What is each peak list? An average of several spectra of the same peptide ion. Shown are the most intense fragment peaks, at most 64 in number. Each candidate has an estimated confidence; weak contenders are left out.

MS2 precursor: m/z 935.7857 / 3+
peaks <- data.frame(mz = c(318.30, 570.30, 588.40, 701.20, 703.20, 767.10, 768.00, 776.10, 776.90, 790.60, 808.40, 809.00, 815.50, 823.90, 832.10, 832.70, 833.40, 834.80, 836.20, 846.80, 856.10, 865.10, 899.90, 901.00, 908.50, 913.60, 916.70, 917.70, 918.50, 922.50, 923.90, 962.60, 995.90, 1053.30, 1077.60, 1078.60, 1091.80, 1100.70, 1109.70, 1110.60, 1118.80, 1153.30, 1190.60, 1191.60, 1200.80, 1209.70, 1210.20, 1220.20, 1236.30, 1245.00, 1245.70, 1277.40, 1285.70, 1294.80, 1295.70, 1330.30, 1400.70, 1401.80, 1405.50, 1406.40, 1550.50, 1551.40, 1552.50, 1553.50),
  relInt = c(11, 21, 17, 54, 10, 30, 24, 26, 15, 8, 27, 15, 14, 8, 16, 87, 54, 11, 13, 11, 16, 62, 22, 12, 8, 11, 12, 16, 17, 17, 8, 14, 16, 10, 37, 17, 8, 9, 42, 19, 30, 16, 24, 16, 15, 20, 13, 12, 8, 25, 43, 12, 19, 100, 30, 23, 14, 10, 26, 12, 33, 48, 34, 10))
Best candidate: HDSTEPSSTSSSSDPILDFNISLAVAK, 99%
Modified residues: none
Chemical formula: C119H189N31O47
Calculated monoisotopic mass: 2804.3352 Da
Backbone bonds with an ion: 13 of 26
Species: Rattus norvegicus
Stretches of unproven order: H1-D2, S3-E5, P6-D14, P15-I16, N20-I21
Peak identities: y6-H2O or b5 (570.30) | y6 (588.40) | y13++ (701.20) | b14++ (703.20) | b16++ (808.40) | y8 (815.50) | b17++ (865.10) | b18-H2O++ (913.60) | b18++ (922.50) | y9 (962.60) | b19++ (995.90) | y10 (1077.60) | y10 isotope (1078.60) | b21-H2O++ (1100.70) | b21++ (1109.70) | y22++ (1118.80) | b22++ (1153.30) | y11 (1190.60) | y11 isotope (1191.60) | b23++ (1209.70) | b24++ (1245.00) | y25++ (1277.40) | y12-H2O or b25-H2O++ (1285.70) | b25++ (1294.80) | b26++ (1330.30) | y13 (1400.70) | y13 isotope (1401.80) | b14 (1405.50) | b14 isotope (1406.40)

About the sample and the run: The material is from Rattus norvegicus. Fragmentation was done with CID. Fragment m/z values are accurate only to about 0.5.